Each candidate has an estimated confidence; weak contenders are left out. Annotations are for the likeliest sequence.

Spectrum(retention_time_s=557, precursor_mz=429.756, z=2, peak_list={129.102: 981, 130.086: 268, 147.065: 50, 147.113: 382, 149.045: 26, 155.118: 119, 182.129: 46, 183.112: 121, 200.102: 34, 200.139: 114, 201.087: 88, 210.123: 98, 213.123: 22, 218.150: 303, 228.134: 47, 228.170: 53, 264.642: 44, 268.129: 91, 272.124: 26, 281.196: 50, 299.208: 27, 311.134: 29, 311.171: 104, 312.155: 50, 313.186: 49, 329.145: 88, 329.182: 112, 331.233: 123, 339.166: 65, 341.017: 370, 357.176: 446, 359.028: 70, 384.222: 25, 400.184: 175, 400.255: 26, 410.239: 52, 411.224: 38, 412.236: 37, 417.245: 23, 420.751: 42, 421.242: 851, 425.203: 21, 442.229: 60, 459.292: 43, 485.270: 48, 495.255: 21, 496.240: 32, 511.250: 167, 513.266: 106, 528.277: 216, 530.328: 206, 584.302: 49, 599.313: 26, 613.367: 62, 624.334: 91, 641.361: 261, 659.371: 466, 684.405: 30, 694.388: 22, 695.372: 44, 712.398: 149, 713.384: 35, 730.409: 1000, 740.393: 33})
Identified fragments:
147.113	y1
218.150	y2
331.233	y3
459.292	y4
530.328	y5
659.371	y6
730.409	y7
200.139	b2
329.182	b3
528.277	b5
264.642	b5++
641.361	b6
712.398	b7
129.102	y1-H2O
130.086	y1-NH3
713.384	y7-NH3
182.129	b2-H2O
183.112	b2-NH3
311.171	b3-H2O
312.155	b3-NH3
511.250	b5-NH3
624.334	b6-NH3
694.388	b7-H2O
695.372	b7-NH3
613.367	a6
684.405	a7
420.751	precursor-H2O++
421.242	precursor-NH3++
200.102	int AQ
201.087	int AE
272.124	int AEA
311.134	int EAQ-H2O
313.186	int AQI
329.145	int EAQ
384.222	int AQIA
400.184	int AEAQ
442.229	int EAQI
Assignment: KAEAQIAK
Confidence in the match: firm, 99%
Alternatives: none
PTMs: none | Elemental formula: C37H67N11O12 | Calculated mass: 857.4971 Da | Share of listed intensity explained: 77% | From protein: Periplasmic chaperone Spy (spy, Q8XDZ4) | Location: 100-107 | Organism: Escherichia coli | Measured neutral mass: 857.497 Da

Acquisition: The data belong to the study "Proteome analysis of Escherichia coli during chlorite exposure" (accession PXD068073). Sample source (organism): Escherichia coli. Proteins were cut into peptides with trypsin. Acquisition was done on Orbitrap Astral.